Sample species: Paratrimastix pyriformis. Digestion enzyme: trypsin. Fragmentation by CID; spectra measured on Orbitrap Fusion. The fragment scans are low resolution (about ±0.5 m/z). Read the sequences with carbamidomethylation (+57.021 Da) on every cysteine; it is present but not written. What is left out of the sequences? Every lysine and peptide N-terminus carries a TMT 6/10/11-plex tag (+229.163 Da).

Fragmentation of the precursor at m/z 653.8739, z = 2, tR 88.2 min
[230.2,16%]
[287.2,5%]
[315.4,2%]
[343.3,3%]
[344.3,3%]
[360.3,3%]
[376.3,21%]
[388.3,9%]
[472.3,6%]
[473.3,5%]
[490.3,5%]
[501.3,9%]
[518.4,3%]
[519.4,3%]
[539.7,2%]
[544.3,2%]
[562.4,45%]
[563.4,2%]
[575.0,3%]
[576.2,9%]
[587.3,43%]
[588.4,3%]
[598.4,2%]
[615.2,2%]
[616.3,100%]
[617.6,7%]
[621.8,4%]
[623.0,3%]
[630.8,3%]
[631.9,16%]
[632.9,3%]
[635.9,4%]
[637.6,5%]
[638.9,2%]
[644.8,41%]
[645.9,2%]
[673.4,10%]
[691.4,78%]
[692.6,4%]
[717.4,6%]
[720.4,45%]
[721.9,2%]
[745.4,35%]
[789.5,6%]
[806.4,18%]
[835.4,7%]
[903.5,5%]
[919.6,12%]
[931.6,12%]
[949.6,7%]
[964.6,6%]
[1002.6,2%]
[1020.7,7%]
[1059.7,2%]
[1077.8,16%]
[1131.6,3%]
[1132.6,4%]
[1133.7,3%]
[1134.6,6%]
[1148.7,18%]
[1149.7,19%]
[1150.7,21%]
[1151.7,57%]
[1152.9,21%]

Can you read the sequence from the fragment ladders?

The uncharged mass of the precursor at m/z 653.8739 (2+) is 1305.733 Da.

y fragments, read from the C-terminus, starting with one water and one proton (19.018):
y1 376.3: +357.3 = K(+229.16)
y2 562.4: +186.1 = W
y3 691.4: +129.0 = E
y4 806.4: +115.0 = D
y5 919.6: +113.2 = L/I
From: last y ion; to: whole peptide (MH+); difference: 387.1 = perhaps A + S, or G + T, after taking off the terminal +229.16 (order unknown)

We read the b series from the N-terminus, starting from a proton (1.007):
b1 287.2: +286.2 = G with the terminal +229.16
b2 388.3: +101.1 = T
b3 501.3: +113.0 = L/I
b4 616.3: +115.0 = D
b5 745.4: +129.1 = E
b6 931.6: +186.2 = W
From the final b ion to the whole peptide (MH+ minus water): 357.1 = K(+229.16)

Assigned peptide GTLDEWK, theoretical mass 1305.733 Da. These steps cannot tell L from I.

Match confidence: 0.99
Peak identities: 616.3 (b4) | 691.4 (y3) | 562.4 (y2) | 644.8 (parent-H2O++) | 745.4 (b5) | 376.3 (y1) | 806.4 (y4) | 931.6 (b6) | 919.6 (y5) | 673.4 (y3-H2O) | 501.3 (b3) | 388.3 (b2) | 789.5 (y4-NH3) | 717.4 (a5) | 903.5 (a6) | 287.2 (b1) | 692.6 (y3 isotope) | 360.3 (a2) | 544.3 (y2-H2O) | 563.4 (y2 isotope) | 598.4 (b4-H2O) | 1002.6 (y6-H2O)